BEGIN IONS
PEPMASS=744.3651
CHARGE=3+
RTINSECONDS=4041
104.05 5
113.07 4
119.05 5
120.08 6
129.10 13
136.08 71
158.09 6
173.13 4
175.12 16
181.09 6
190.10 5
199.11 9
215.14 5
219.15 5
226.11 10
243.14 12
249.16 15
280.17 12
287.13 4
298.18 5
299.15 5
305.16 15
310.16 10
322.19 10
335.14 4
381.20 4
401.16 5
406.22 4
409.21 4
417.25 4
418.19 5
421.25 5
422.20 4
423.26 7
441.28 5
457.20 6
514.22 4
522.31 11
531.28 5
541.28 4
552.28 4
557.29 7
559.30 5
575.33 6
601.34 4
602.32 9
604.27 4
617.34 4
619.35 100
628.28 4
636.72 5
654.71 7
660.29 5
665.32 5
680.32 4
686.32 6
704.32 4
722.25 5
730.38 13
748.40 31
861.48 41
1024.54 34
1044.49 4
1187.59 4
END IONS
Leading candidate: VNKVDGMENGYYIEPTVFR
Chance of being right: 99%
Modifications: none
Monoisotopic mass: 2230.0729 Da
Backbone bonds with an ion: 10 of 18
Source protein: NAD-dependent aldehyde dehydrogenases (Cgl2796, Q8NLZ0)
Observed mass: 2230.073 Da
Identified fragments: y1 at 175.12; y2 at 322.19; y3 at 421.25; y4 at 522.31; y5 at 619.35; y6 at 748.40; y7 at 861.48; y8 at 1024.54; y9 at 1187.59; b4 at 441.28; b10 at 1044.49; b11++ at 604.27; y1-NH3 at 158.09; y2-NH3 at 305.16; y5-H2O at 601.34; y5-NH3 at 602.32; y6-H2O at 730.38; int PT at 199.11; int PTV-H2O at 280.17; int PTV at 298.18; int NGY at 335.14; imm(M) at 104.05; imm(F) at 120.08; imm(Y) at 136.08

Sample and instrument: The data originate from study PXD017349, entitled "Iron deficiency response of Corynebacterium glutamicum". Origin (species): Corynebacterium glutamicum ATCC 13032. Conditions of this sample: strain: ATCC 13032; genotype: wild type; material: cells; medium: glucose minimal medium; time: late exponential phase; treatment: regular iron; dose: 36 µM iron. The protease here was trypsin. MS/MS acquired on TripleTOF 6600.